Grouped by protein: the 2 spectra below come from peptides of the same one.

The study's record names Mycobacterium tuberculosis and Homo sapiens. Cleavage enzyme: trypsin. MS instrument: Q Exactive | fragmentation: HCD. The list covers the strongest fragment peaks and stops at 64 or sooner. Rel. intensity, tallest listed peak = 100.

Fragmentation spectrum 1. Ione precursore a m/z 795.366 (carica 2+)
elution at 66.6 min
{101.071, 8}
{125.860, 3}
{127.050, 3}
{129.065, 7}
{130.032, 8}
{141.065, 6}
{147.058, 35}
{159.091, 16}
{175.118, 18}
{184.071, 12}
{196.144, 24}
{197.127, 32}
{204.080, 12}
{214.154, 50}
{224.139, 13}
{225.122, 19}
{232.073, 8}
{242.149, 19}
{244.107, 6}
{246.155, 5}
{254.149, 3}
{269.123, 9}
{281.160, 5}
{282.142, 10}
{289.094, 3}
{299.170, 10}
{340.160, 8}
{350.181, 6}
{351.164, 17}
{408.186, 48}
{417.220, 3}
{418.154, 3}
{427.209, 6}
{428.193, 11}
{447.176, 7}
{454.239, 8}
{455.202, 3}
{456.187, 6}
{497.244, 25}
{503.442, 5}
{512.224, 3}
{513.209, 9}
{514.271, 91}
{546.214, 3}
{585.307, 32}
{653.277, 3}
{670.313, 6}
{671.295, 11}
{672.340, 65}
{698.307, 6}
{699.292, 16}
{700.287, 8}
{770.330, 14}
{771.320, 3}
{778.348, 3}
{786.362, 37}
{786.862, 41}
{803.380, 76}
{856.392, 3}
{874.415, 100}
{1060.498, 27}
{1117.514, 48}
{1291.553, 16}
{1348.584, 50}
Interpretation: QLGC(+71.04)GWAMSAPGNAR (probable)
Marked peaks: [(175.118, "y1"), (246.155, "y2"), (417.220, "y4"), (514.271, "y5"), (585.307, "y6"), (672.340, "y7"), (803.380, "y8"), (874.415, "y9"), (1060.498, "y10"), (1117.514, "y11"), (1291.553, "y12"), (1348.584, "y13"), (242.149, "b2"), (299.170, "b3"), (497.244, "y5-NH3"), (224.139, "b2-H2O"), (225.122, "b2-NH3"), (281.160, "b3-H2O"), (282.142, "b3-NH3"), (455.202, "b4-H2O"), (456.187, "b4-NH3"), (512.224, "b5-H2O"), (513.209, "b5-NH3"), (698.307, "b6-H2O"), (699.292, "b6-NH3"), (770.330, "b7-NH3"), (101.071, "a1"), (214.154, "a2"), (786.362, "p-H2O^2"), (204.080, "internal GC(+71.04)-CO"), (232.073, "internal GC(+71.04)"), (244.107, "internal GW"), (269.123, "internal PGN"), (289.094, "internal GC(+71.04)G"), (340.160, "internal APGN"), (418.154, "internal C(+71.04)GW"), (159.091, "Imm-W"), (786.862, "p-H2O^2 isotope")]

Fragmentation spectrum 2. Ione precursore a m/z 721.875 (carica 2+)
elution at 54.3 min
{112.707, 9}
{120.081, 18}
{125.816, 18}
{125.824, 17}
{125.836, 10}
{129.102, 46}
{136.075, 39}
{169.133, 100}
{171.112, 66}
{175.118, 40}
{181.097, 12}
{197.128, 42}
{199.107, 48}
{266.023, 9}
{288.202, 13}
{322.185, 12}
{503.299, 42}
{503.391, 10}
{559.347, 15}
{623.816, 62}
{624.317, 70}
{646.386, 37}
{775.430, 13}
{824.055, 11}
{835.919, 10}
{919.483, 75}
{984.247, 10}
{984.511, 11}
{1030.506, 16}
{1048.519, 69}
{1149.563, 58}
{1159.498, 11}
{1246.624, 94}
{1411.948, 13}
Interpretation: PVPTEGSESSLALR (secure)
Marked peaks: [(175.118, "y1"), (288.202, "y2"), (646.386, "y6"), (775.430, "y7"), (919.483, "y9"), (1048.519, "y10"), (1149.563, "y11"), (1246.624, "y12"), (623.816, "y12^2"), (197.128, "b2"), (1030.506, "y10-H2O"), (169.133, "a2"), (171.112, "internal PT-CO"), (181.097, "internal PT-H2O"), (199.107, "internal PT"), (624.317, "y12^2 isotope")]

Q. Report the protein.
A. Scavenger receptor cysteine-rich domain-containing protein DMBT1 (DMBT1, Q9UGM3, Homo sapiens).